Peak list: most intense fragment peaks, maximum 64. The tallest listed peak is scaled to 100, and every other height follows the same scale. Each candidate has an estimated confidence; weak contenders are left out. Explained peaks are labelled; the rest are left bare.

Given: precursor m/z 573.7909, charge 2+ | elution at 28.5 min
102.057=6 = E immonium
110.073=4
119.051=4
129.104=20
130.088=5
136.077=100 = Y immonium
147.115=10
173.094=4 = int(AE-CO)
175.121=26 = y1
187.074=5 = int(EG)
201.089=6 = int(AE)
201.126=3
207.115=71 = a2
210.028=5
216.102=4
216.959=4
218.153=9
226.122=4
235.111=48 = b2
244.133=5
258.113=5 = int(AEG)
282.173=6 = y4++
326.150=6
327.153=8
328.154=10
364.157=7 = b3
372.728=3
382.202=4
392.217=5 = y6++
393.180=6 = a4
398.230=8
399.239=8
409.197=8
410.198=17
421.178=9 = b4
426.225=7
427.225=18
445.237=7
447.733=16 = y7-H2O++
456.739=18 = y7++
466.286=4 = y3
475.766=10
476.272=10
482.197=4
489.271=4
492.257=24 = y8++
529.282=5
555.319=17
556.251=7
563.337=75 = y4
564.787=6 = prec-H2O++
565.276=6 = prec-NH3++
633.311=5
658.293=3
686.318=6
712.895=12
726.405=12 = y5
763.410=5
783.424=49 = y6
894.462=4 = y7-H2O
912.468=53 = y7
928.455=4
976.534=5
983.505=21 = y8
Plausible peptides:
#1 YAEGYPYKR (very strong)
Modified residues: none; Elemental formula: C54H75N13O15; Error: +14.5 ppm; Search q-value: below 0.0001; Measured neutral mass: 1145.567 Da

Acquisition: Conditions of this sample: material: bacterial cells; medium: meat simulation medium; time: exponential growth phase. The proteins had been digested by trypsin. Acquisition details: instrument Q Exactive HF-X, fragmentation HCD.